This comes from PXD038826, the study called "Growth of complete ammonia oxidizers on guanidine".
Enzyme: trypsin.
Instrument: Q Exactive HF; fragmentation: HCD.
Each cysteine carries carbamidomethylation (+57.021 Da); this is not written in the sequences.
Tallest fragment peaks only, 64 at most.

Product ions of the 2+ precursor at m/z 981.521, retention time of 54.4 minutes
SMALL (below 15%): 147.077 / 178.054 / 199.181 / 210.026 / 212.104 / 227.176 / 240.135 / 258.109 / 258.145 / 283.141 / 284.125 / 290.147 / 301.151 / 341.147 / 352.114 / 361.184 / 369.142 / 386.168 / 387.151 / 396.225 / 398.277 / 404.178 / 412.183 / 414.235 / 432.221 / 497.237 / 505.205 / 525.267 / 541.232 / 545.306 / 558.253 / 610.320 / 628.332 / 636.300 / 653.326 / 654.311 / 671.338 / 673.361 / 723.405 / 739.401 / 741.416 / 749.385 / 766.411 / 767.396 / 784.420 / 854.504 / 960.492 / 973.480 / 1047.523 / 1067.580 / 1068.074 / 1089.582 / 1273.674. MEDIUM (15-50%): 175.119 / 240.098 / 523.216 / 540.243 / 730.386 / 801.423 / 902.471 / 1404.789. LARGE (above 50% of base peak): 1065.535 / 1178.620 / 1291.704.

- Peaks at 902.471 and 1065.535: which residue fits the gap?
  It works out to 163.064, which fits tyrosine (Y) (residue mass 163.063).

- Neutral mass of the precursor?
  From (m/z − 1.00728) × 2 we get 1961.027 Da.

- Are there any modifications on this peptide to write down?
  Yes, this peptide carries carbamylation on K4.

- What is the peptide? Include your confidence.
  EQEK[+43.0058]LLIYTAGQLAADR [good, 90%]

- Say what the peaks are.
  [(175.119, "y1"), (199.181, "internal-LL-CO"), (227.176, "internal-LL"), (240.098, "b2-H2O"), (258.109, "b2"), (283.141, "internal-EK[+43.0058]-H2O"), (290.147, "y2"), (301.151, "internal-EK[+43.0058]"), (361.184, "y3"), (369.142, "b3-H2O"), (387.151, "b3"), (396.225, "internal-EK[+43.0058]L-H2O"), (398.277, "internal-K[+43.0058]LL"), (414.235, "internal-EK[+43.0058]L"), (432.221, "y4"), (540.243, "b4-H2O"), (541.232, "b4-NH3"), (545.306, "y5"), (558.253, "b4"), (653.326, "b5-H2O"), (654.311, "b5-NH3"), (671.338, "b5"), (673.361, "y6"), (730.386, "y7"), (766.411, "b6-H2O"), (767.396, "b6-NH3"), (784.420, "b6"), (801.423, "y8"), (902.471, "y9"), (1047.523, "y10-H2O"), (1065.535, "y10"), (1178.620, "y11"), (1291.704, "y12"), (1404.789, "y13")]

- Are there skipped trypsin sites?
  None.

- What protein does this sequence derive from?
  Urease subunit gamma (ureA, A0A0S4KYC4), residues 7 to 23.

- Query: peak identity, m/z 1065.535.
  mz=1065.535; ion=y10; description=the last 10 residues (YTAGQLAADR), charge 1+